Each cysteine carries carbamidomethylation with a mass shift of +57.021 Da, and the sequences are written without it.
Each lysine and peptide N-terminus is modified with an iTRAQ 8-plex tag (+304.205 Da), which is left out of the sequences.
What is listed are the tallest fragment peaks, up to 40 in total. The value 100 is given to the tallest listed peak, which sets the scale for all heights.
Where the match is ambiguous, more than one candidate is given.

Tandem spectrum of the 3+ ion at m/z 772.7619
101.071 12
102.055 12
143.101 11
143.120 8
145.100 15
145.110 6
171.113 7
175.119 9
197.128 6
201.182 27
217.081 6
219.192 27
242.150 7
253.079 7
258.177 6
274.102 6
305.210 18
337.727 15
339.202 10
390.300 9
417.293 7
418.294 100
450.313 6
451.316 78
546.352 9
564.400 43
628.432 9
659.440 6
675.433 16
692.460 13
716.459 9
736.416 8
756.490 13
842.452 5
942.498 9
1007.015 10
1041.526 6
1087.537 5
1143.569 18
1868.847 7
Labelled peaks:
y1: 175.119
y9: 1087.537
b3: 546.352
b4: 659.440
b5: 716.459
immonium Q: 101.071
immonium E: 102.055
intact tag: 305.210
ID: GLAIGLGTEIEDQNVIVDR (highly likely)
PTMs: only the fixed ones
Theoretical neutral mass: 2315.2639 Da
Matched intensity: 13%
Backbone bonds with an ion: 5 of 18
Protein match: Putative synaptosomal-associated protein 29 (C7M84_017096, A0A3R7LWE7)
Residues: 239-257
Species: Penaeus vannamei

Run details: Species: Penaeus vannamei. Hepatopancreas protein extraction, iTRAQ labelling of pooled subgroups (3 per group), LC-MS/MS on a Q Exactive HF. Sample conditions: material: hepatopancreas; treatment: white spot syndrome virus infection; time: 12 h post infection. enzyme=trypsin. Instrument = Q Exactive HF.